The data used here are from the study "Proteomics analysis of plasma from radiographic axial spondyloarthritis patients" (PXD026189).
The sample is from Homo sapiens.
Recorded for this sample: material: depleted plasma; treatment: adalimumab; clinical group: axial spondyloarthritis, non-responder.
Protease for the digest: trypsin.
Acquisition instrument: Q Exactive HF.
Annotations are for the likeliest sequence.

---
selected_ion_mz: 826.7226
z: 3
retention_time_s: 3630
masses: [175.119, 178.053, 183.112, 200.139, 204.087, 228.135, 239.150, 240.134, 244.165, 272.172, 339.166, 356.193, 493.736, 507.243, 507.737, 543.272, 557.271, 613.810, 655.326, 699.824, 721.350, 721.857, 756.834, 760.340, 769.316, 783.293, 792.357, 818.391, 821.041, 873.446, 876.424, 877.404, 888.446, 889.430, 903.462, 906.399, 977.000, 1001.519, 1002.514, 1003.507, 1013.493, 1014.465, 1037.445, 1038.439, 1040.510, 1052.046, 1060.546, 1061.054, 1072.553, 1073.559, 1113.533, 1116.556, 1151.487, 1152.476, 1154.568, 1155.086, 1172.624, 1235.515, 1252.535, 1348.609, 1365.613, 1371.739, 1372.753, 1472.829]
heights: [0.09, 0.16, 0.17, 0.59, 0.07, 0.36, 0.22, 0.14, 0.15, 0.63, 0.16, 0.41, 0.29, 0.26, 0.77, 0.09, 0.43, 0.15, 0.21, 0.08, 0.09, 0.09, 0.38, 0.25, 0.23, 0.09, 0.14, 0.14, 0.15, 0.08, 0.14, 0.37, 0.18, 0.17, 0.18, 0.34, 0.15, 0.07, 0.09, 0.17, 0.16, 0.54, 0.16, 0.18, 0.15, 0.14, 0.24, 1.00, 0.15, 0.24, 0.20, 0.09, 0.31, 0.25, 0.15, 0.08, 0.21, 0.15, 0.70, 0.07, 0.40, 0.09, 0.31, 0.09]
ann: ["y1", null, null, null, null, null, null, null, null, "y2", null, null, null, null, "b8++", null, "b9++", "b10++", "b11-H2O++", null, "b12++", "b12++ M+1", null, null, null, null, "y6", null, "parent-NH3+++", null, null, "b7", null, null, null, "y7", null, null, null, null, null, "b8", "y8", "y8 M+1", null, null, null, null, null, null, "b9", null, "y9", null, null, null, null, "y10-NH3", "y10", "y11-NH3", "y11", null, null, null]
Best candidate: DQ[Deamidated]TIRFDHVITNMNNNYEPR - 0.95
Elemental formula: C105H160N32O36S; Theoretical neutral mass: 2477.1394 Da; Explained intensity: 41%; Source protein: Complement C1q subcomponent subunit B (C1QB, P02746); Location: 137-156; Species: Homo sapiens; Precursor neutral mass: 2477.146 Da; Residues the ladder does not order: D1-D7, N15-E18